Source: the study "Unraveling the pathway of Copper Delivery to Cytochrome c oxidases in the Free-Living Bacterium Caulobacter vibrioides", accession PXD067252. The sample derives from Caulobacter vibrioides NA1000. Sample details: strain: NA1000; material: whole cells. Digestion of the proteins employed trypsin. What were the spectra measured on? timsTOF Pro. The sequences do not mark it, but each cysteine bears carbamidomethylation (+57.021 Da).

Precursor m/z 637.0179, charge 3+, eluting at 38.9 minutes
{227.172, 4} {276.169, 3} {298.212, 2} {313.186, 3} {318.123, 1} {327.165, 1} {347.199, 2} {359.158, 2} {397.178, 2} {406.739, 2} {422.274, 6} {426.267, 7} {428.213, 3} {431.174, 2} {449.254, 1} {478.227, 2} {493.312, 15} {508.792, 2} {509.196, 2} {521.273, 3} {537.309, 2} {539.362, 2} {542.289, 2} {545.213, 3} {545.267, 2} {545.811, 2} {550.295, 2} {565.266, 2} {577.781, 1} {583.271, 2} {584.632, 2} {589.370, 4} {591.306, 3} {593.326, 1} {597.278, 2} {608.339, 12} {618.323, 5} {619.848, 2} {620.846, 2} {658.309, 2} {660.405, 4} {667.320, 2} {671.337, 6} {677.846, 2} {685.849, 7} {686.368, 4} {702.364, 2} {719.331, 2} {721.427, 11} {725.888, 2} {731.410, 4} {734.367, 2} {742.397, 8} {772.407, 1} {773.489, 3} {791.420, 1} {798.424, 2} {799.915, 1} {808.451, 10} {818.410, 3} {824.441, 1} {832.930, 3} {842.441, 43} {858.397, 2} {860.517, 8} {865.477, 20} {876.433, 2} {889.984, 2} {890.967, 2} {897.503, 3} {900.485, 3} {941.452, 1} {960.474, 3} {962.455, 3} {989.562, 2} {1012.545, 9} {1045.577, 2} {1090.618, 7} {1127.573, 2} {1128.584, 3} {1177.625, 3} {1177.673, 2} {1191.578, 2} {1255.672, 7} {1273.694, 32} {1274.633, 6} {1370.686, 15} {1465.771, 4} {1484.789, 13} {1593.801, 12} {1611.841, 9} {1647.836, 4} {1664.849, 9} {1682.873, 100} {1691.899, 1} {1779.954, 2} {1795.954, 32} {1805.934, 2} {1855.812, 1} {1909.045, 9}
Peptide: LLAQIDKDFGSLDAFKK (99%)
Mass error: -2.0 ppm
Intensity explained: 56%
Protein's organism: Caulobacter vibrioides
Precursor neutral mass: 1908.032 Da
Fragment annotation:
- 1682.873: y15+
- 1795.954: y16+
- 865.477: y8+
- 1370.686: y12+
- 493.312: y4+
- 608.339: y5+
- 721.427: y6+
- 808.451: y7+
- 1611.841: y14+
- 1909.045: precursor+
- 1664.849: y15-H2O+
- 1012.545: y9+
- 742.397: y13++
- 685.849: y12++
- 426.267: b4+
- 1255.672: y11+
- 422.274: y3+
- 227.172: b2+
- 1465.771: y13-H2O+
- 276.169: int FK
- 313.186: int LAQ
- 897.503: b8+
- 832.930: y15-H2O++
- 428.213: int AQID
- 1128.584: y10+ M+1
- 591.306: y5-NH3+
- 1127.573: y10+
- 359.158: int DKD
- 298.212: b3+
- 539.362: b5+
- 542.289: b10-H2O++
- 449.254: b8++
- 791.420: y7-NH3+